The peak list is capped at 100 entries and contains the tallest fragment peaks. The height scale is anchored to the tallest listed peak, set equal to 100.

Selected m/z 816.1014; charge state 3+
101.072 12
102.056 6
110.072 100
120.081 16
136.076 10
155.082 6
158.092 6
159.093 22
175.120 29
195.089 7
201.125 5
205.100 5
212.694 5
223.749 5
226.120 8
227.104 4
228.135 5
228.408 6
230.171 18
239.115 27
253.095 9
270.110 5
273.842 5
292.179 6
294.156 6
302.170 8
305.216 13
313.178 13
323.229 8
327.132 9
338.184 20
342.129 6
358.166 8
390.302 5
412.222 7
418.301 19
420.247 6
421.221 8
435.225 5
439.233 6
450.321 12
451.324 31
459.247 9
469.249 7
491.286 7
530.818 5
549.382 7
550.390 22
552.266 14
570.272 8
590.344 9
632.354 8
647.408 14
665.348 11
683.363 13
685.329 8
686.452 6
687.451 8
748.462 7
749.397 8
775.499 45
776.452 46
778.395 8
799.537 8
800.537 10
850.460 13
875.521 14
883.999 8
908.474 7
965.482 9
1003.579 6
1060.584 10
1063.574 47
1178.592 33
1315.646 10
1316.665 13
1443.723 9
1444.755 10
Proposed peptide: (tmtpro)-ITQEVQGAHDGGVFALC(cam)ALR
Certainty: 99%
Not ruled out: none found
Mass error: +2.6 ppm
Explained intensity: 44%
Bonds covered: 12 of 19
Source protein: Echinoderm microtubule-associated protein-like 2 (Eml2, Q7TNG5)
Residues: 285-304
Protein's organism: Mus musculus
Labelled peaks: 175.120 (y1), 632.354 (y5), 850.460 (y7), 1063.574 (y10), 1178.592 (y11), 1315.646 (y12), 1443.723 (y14), 418.301 (b1), 647.408 (b3), 776.452 (b4), 875.521 (b5), 1003.579 (b6), 749.397 (b12^2), 158.092 (y1-17), 683.363 (b10-18^2), 390.302 (a1), 228.135 (int VQ), 253.095 (int HD), 101.072 (immonium Q), 102.056 (immonium E), 110.072 (immonium H), 120.081 (immonium F), 305.216 (tag ion)

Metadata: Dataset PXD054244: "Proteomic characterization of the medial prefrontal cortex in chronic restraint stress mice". The sample material stems from Mus musculus. Experimental condition: material: medial prefrontal cortex. Digestion of the proteins employed trypsin. Measured on Orbitrap Fusion Lumos.